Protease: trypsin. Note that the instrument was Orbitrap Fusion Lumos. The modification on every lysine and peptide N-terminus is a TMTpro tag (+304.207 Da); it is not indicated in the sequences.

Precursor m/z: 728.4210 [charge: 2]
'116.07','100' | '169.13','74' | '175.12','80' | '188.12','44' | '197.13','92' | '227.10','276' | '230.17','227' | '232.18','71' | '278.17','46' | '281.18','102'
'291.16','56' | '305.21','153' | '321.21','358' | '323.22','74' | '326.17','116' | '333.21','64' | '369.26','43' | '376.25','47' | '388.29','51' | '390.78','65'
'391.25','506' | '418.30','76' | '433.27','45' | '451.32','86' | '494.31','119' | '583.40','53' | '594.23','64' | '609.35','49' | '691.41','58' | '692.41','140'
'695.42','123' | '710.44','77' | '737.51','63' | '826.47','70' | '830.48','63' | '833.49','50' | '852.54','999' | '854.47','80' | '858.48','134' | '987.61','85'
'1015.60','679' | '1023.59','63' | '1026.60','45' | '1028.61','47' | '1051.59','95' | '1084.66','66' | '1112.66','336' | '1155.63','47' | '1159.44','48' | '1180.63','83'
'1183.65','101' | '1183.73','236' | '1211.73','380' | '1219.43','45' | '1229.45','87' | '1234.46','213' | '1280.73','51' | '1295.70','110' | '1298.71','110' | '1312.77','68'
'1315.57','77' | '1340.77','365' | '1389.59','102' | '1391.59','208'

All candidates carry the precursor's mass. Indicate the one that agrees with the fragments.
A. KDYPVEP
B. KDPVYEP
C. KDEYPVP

The peptide is KDYPVEP (A).

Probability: 95%
Interpreted peaks: 116.07 = y1, 227.10 = y2-H2O, 305.21 = intact tag, 326.17 = y3-H2O, 737.51 = b1, 852.54 = b2, 987.61 = a3, 1015.60 = b3, 1084.66 = a4, 1112.66 = b4, 1183.73 = a5, 1211.73 = b5, 1312.77 = a6, 1340.77 = b6